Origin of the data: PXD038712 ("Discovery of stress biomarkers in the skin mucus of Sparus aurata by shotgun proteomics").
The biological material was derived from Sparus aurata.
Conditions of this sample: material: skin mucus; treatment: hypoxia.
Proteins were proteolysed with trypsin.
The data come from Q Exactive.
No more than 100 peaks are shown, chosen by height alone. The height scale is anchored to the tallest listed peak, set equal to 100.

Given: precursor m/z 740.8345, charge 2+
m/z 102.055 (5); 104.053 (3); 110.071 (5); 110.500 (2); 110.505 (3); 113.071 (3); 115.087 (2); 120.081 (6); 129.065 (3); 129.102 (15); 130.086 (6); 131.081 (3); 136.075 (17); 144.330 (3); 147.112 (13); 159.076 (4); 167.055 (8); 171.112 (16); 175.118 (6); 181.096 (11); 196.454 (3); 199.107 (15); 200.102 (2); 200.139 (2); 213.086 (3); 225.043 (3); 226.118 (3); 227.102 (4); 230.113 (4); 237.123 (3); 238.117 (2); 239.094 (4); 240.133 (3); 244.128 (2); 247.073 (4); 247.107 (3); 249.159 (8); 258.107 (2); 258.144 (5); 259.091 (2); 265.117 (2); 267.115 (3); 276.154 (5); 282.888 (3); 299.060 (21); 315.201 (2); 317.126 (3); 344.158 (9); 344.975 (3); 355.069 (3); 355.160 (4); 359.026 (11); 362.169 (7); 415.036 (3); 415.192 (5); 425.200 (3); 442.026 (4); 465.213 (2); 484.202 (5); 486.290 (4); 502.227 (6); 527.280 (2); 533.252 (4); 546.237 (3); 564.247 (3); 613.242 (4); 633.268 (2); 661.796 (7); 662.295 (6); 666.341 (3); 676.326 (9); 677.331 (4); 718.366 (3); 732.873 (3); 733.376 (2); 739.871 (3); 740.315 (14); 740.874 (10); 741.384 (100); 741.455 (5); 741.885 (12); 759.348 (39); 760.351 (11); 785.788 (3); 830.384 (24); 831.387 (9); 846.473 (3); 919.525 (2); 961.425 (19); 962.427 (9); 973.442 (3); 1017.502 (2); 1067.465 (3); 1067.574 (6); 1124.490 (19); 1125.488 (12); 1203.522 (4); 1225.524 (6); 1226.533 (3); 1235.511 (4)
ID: GTPTYMAPEQEEK (99%)
Formula: C63H97N15O24S; Precursor error: -0.5 ppm; Explained intensity: 41%; Source protein: Eukaryotic translation initiation factor 2-alpha kinase 2 (A0A671VJB0); Position in protein: 360-372; Residues the ladder does not order: G1-T2, P8-E9, Q10-E11
Matched peaks: 102.055 [immonium E]; 104.053 [immonium M]; 129.102 [y1-H2O]; 130.086 [y1-NH3]; 131.081 [a2]; 136.075 [immonium Y]; 147.112 [y1]; 159.076 [b2]; 238.117 [b3-H2O]; 258.144 [y2-H2O]; 276.154 [y2]; 344.158 [int. PTY-H2O]; 355.160 [int. PEQ]; 362.169 [int. PTY]; 484.202 [int. PEQE]; 502.227 [b5-H2O]; 533.252 [y4]; 564.247 [int. PTYMA]; 613.242 [int. PEQEE]; 633.268 [b6-H2O]; 661.796 [y11 2+]; 662.295 [y11 2+ isotope]; 759.348 [y6]; 760.351 [y6 isotope]; 830.384 [y7]; 831.387 [y7 isotope]; 961.425 [y8]; 962.427 [y8 isotope]; 1124.490 [y9]; 1125.488 [y9 isotope]; 1225.524 [y10]; 1226.533 [y10 isotope]